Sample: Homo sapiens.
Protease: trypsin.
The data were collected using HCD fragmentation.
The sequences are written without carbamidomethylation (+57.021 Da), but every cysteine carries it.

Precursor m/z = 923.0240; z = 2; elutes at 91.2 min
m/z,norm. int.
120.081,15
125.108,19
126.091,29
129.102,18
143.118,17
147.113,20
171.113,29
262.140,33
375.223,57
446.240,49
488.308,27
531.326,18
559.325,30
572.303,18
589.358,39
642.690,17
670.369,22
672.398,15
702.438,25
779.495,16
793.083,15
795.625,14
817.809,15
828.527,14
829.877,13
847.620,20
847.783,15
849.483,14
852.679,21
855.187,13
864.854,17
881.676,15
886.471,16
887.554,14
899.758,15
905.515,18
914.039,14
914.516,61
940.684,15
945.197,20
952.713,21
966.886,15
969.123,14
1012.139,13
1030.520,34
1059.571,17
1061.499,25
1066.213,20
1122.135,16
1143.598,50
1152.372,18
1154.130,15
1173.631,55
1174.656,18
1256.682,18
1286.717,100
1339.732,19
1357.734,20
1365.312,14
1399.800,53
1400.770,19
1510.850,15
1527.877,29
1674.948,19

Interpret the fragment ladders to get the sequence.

The precursor has m/z 923.0240 and charge 2+, which gives a neutral mass of 1844.033 Da.

Beginning at water plus a proton (19.018), read the y ions from the C-terminus:
y1 147.113: +128.095 = K
y2 262.140: +115.027 = D
y3 375.223: +113.083 = L/I
y4 488.308: +113.085 = L/I
y5 589.358: +101.050 = T
y6 702.438: +113.080 = L/I
y? 1173.631: +471.193 = an open gap
y? 1286.717: +113.086 = L/I
y? 1399.800: +113.083 = L/I
y? 1527.877: +128.077 = Q
y? 1674.948: +147.071 = F
Step from the last y ion to MH+: 170.09 = a gap that may be A + V, or G + L/I (this step gives no order)

b fragments, read from the N-terminus, starting with one proton (1.007):
b? 171.113: +170.106 = a gap that may be A + V, or G + L/I (this step gives no order)
b? 446.240: +275.127 = a gap that may be F + Q, or K + M(+15.99) (this step gives no order)
b? 559.325: +113.085 = L/I
b? 1030.520: +471.195 = an open gap
b? 1143.598: +113.078 = L/I
b? 1256.682: +113.084 = L/I
b? 1357.734: +101.052 = T

Across the two ladders, b 1030.520 to the complement of y 1173.631: 358.10 = an open gap

These singly charged ions give only part of the sequence: {170.106}FQLL{358.10}LLTLLDK. L is written for L/I.

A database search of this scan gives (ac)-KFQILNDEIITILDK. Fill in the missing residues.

- (ac)-K: calculated 170.106, observed 170.106
- NDE: calculated 358.112, observed 358.10
Calculated mass 1844.030 Da; observed 1844.033 Da.

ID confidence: 0.99
Peaks accounted for: immonium F at 120.081; y1-H2O at 129.102; a1 at 143.118; y1 at 147.113; b1 at 171.113; y2 at 262.140; y3 at 375.223; b3 at 446.240; y4 at 488.308; a4 at 531.326; b4 at 559.325; b9++ at 572.303; y5 at 589.358; b11-H2O++ at 670.369; y6 at 702.438; precursor-NH3++ at 914.516; b8 at 1030.520; b9 at 1143.598; y10 at 1173.631; b10 at 1256.682; y11 at 1286.717; b11-H2O at 1339.732; b11 at 1357.734; y12 at 1399.800; y13-NH3 at 1510.850; y13 at 1527.877; y14 at 1674.948